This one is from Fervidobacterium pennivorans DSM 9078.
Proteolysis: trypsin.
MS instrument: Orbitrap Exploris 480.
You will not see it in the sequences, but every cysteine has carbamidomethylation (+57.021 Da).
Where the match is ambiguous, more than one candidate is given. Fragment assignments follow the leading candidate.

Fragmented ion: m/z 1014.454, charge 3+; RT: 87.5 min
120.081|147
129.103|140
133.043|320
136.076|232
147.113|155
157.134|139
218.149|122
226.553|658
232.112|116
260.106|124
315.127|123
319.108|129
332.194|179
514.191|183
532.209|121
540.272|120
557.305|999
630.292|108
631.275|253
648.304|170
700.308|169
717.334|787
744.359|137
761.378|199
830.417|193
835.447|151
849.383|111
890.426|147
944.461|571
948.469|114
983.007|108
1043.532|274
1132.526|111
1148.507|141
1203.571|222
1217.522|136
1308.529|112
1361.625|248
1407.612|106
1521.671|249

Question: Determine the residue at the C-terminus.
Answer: Lysine (K).

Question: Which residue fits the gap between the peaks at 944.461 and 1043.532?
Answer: They sit 99.071 apart, and that matches valine (V) (residue mass 99.068).

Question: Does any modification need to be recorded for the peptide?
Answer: No modification to report.

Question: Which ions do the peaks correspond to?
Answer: y_1 at 147.11, y_2 at 218.15, y_3 at 332.19, y_5 at 557.31, y_6 at 717.33, y_7 at 830.42, y_8 at 944.46, y_9 at 1043.53, y_10 at 1203.57, y_12 at 1361.63, y_13 at 1521.67, b_3 at 315.13, b_6 at 648.30, b_7 at 761.38, b_8 at 890.43, b_10 at 1148.51, b_11 at 1308.53, b_12 at 1407.61, y_1-H2O at 129.10, y_5-NH3 at 540.27, y_6-NH3 at 700.31, b_5-NH3 at 532.21, b_6-H2O at 630.29, b_6-NH3 at 631.28, b_7-NH3 at 744.36, int(CV-CO) at 232.11, int(CV) at 260.11, int(CGT) at 319.11, imm F at 120.08, imm C(cam) at 133.04

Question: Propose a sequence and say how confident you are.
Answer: QGESFVIEEECVLCGTCVNICPQNAK
Match probability: 99%

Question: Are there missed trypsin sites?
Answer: There are none.